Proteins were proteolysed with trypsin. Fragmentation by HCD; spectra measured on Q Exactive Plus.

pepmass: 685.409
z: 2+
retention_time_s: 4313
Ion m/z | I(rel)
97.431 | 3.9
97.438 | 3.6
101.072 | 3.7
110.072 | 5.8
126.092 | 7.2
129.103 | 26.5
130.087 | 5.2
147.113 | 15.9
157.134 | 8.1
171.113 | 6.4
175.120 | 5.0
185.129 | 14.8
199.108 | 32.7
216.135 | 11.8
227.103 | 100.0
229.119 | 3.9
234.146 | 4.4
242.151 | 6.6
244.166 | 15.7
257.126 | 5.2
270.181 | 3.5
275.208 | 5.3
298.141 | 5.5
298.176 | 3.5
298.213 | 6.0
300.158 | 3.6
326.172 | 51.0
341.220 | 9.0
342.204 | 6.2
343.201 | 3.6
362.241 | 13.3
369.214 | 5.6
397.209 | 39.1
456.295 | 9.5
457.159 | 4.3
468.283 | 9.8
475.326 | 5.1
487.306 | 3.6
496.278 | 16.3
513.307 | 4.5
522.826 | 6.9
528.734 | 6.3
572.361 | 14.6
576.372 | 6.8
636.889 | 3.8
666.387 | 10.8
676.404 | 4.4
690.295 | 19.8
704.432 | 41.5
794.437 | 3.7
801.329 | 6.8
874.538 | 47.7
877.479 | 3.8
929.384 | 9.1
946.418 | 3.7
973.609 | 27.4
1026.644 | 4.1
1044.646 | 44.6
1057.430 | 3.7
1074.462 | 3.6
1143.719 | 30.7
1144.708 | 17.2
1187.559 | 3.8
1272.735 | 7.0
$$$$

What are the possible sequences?
  PEVAVK(ac)GATISKK (0.99)

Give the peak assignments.
147.11: y1, 275.21: y2, 362.24: y3, 475.33: y4, 576.37: y5, 704.43: y7, 874.54: y8, 973.61: y9, 487.31: y9²⁺, 1044.65: y10, 522.83: y10²⁺, 1143.72: y11, 572.36: y11²⁺, 227.10: b2, 326.17: b3, 397.21: b4, 496.28: b5, 666.39: b6, 794.44: b8, 129.10: y1-H2O, 130.09: y1-NH3, 877.48: b9-H2O, 199.11: a2, 298.18: a3, 369.21: a4, 468.28: a5, 676.40: precursor-H2O²⁺, 171.11: VA internal, 216.14: SK internal, 229.12: EV internal, 270.18: VK(ac) internal, 300.16: EVA internal, 341.22: AVK(ac) internal, 343.20: GATI internal, 126.09: imm K(ac)-NH3

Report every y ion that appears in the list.
y1, y2, y3, y4, y5, y7, y8, y9, y10 and y11.